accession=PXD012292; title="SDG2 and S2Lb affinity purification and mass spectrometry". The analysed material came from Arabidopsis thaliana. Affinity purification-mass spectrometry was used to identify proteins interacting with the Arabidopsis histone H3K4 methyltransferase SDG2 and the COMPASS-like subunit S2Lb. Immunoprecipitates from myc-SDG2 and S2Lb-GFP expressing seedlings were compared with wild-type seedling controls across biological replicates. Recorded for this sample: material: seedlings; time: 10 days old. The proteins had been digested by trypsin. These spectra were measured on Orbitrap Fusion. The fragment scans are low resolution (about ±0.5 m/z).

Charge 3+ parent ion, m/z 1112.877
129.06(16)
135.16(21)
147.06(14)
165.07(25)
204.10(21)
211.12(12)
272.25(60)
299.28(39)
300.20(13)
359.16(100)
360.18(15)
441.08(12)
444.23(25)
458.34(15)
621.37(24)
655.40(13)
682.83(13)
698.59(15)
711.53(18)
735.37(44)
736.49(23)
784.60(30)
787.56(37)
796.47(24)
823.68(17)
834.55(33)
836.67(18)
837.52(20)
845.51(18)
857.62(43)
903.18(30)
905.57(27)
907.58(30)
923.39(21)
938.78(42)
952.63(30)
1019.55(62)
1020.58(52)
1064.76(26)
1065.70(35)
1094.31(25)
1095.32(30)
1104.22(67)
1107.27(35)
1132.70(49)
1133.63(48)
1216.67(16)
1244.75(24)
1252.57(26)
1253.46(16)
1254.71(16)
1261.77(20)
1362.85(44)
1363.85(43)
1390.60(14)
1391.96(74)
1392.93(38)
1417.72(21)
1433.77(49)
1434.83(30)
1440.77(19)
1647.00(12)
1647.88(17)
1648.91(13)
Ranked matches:
#1 SAEYM[+15.9949]TH[+15.9949]APLGSLNSVGGVATEINAVNYVSPR: 40%
#2 SAEYM[+15.9949]THAP[+15.9949]LGSLNSVGGVATEINAVNYVSPR: 25%
Assigned peaks, taking the likeliest candidate: 272.25 y2 | 359.16 y3 | 360.18 y3 M+1 | 458.34 y4 | 621.37 y5 | 735.37 y6 | 736.49 y6 M+1 | 796.47 b15^2 | 834.55 y7 | 903.18 b18^2 | 905.57 y8 | 923.39 b8 | 952.63 b19^2 | 1019.55 y9 | 1107.27 p-H2O^3 | 1132.70 y10 | 1216.67 b24^2 | 1244.75 y11-NH3 | 1252.57 b25^2 | 1261.77 y11 | 1362.85 y12 | 1363.85 y12 M+1 | 1390.60 b13 | 1433.77 y13 | 1434.83 y13 M+1 | 1647.00 y16